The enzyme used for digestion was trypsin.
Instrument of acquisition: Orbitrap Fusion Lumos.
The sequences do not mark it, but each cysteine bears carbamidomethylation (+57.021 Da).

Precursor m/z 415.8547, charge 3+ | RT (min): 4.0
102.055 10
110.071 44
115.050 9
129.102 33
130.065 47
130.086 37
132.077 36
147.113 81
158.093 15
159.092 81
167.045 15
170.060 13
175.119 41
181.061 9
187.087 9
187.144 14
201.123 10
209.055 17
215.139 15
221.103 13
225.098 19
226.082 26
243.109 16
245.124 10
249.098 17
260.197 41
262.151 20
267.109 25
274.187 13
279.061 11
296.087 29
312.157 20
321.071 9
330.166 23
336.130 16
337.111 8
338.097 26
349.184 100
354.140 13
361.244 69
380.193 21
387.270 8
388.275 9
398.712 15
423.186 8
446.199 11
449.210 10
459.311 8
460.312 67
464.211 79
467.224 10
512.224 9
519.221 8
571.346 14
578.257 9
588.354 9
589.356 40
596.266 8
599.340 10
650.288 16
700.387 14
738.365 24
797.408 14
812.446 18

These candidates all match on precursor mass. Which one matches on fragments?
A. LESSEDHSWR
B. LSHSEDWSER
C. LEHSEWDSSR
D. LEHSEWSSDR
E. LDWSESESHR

Choose C, LEHSEWDSSR.

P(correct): 0.99
What each peak is:
349.184	y3
159.092	immonium W
464.211	y4
110.071	immonium H
175.119	y1
380.193	b3
262.151	y2
336.130	int EHS-H2O
650.288	y5
158.093	y1-NH3
215.139	a2
354.140	int EHS
446.199	y4-H2O
467.224	b4
245.124	y2-NH3
449.210	b4-H2O
102.055	immonium E
578.257	b5-H2O
596.266	b5